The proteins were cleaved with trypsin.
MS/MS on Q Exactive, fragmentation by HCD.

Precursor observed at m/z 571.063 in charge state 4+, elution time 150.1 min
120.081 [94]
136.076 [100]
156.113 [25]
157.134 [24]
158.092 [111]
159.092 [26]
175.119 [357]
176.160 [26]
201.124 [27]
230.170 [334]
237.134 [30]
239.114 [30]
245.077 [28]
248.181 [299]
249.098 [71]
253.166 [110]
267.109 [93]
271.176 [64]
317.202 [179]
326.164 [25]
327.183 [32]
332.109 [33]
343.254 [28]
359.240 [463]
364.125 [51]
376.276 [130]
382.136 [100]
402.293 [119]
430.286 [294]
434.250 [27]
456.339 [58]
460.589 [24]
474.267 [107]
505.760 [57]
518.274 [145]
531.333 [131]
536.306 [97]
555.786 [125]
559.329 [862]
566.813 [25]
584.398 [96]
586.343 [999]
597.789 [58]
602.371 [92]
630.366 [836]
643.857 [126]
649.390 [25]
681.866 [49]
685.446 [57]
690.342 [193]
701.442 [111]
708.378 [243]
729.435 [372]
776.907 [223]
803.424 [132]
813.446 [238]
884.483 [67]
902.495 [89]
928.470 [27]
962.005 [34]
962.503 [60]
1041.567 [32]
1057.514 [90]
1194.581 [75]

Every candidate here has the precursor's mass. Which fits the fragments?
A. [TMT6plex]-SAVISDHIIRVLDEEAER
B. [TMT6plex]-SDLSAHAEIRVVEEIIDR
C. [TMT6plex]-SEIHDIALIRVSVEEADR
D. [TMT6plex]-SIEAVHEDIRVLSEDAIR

It is D, [TMT6plex]-SIEAVHEDIRVLSEDAIR. The matched b and y ions number 2 for A, 2 for B, 4 for C and 19 for D.

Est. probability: 0.99
Matched peaks: 586.343 y10^2; 559.329 b3; 630.366 b4; 359.240 y3; 729.435 b5; 175.119 y1; 230.170 tag ion; 430.286 b2; 708.378 y12^2; 776.907 y13^2; 690.342 y6; 317.202 b1; 518.274 y13^3; 803.424 y7; 531.333 a3; 643.857 y11^2; 555.786 b8^2; 402.293 a2; 158.092 y1-NH3; 701.442 a5; 474.267 y4; 382.136 int HED; 267.109 int HE; 602.371 a4; 902.495 y8; 249.098 int HE-H2O; 884.483 y8-H2O; 271.176 y2-NH3; 962.503 b15^2 iso1; 364.125 int HED-H2O; 681.866 b10-NH3^2; 962.005 b15^2; 332.109 int SED; 1041.567 y9-NH3; 237.134 int VH; 239.114 int HE-CO; 245.077 int ED; 201.124 int LS; 566.813 precursor-NH3^4; 460.589 b10^3